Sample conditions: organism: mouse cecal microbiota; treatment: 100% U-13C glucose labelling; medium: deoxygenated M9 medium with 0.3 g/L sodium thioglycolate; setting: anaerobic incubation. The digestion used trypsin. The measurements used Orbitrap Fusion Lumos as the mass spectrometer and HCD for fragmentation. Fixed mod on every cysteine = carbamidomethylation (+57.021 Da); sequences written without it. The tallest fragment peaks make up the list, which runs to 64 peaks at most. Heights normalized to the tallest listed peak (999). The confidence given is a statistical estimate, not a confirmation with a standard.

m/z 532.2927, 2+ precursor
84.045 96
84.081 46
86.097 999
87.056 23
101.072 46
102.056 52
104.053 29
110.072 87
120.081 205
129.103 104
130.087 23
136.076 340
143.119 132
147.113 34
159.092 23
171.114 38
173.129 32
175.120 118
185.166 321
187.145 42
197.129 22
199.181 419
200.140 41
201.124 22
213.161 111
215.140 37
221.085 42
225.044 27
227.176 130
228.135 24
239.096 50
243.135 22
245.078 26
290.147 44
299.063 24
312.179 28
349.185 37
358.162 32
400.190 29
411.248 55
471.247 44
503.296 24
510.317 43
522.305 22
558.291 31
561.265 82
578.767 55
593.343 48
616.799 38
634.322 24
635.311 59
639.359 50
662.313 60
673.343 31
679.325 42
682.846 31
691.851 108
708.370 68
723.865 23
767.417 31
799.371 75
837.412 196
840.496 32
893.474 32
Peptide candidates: {"LIEDASFLR": "near certain, 99%"}
Chemical formula: C48H78N12O15
Theoretical neutral mass: 1062.5710 Da
Error: -0.1 ppm
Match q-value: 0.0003
Labelled peaks:
84.045 96 imm(E-H2O)
84.081 46 ?
86.097 999 imm(L/I)
87.056 23 ?
101.072 46 ?
102.056 52 imm(E)
104.053 29 ?
110.072 87 ?
120.081 205 imm(F)
129.103 104 ?
130.087 23 ?
136.076 340 ?
143.119 132 ?
147.113 34 ?
159.092 23 ?
171.114 38 ?
173.129 32 ?
175.120 118 y1+
185.166 321 ?
187.145 42 ?
197.129 22 ?
199.181 419 a2+
200.140 41 ?
201.124 22 ?
213.161 111 ?
215.140 37 int. IE-CO
221.085 42 ?
225.044 27 ?
227.176 130 b2+
228.135 24 ?
239.096 50 ?
243.135 22 int. IE
245.078 26 int. ED
290.147 44 ?
299.063 24 ?
312.179 28 ?
349.185 37 ?
358.162 32 int. IED
400.190 29 ?
411.248 55 ?
471.247 44 b4+
503.296 24 ?
510.317 43 ?
522.305 22 y4+
558.291 31 ?
561.265 82 ?
578.767 55 ?
593.343 48 y5+
616.799 38 ?
634.322 24 ?
635.311 59 ?
639.359 50 ?
662.313 60 ?
673.343 31 ?
679.325 42 ?
682.846 31 ?
691.851 108 ?
708.370 68 y6+
723.865 23 ?
767.417 31 ?
799.371 75 ?
837.412 196 y7+
840.496 32 ?
893.474 32 ?
Probable co-eluting peptide: VILIDEIHTPDSSR, charge 3, m/z 532.29; its peaks: b2+ 213.161, y3+ 349.185, y5+ 561.265, y6+ 662.313, y7+ 799.371